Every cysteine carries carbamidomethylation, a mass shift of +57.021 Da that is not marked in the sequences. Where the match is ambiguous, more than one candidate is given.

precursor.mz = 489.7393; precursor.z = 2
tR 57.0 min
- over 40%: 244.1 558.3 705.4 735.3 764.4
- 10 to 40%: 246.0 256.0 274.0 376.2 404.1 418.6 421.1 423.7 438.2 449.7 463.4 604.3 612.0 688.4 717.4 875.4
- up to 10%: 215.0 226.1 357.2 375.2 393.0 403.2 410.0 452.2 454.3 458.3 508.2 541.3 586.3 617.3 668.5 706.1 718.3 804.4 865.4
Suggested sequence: (+27.99)-NMFSNLPK (90%)
Mods: formylation on the N-terminus; Chemical formula: C43H67N11O13S; Theoretical neutral mass: 977.4641 Da; Precursor mass error: -0.0 ppm; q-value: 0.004
Explained peaks: y2-H2O = 226.1 | y2 = 244.1 | a2 = 246.0 | b2-H2O = 256.0 | b2 = 274.0 | y3 = 357.2 | b3-H2O = 403.2 | b3-NH3 = 404.1 | b3 = 421.1 | y4-NH3 = 454.3 | b4 = 508.2 | y5-NH3 = 541.3 | y5 = 558.3 | b5-H2O = 604.3 | y6-NH3 = 688.4 | y6 = 705.4 | b6-H2O = 717.4 | b6 = 735.3

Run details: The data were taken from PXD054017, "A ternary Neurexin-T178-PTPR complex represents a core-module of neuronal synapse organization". Species listed for the study: Mus musculus and Rattus norvegicus. Experimental condition: material: brain membrane fraction; treatment: affinity purification with anti-NRX1-3; method: Orbitrap Elite, CID top10. Proteolytic enzyme: trypsin. Tandem mass spectra were obtained by CID. Fragment tolerance: 0.5 m/z.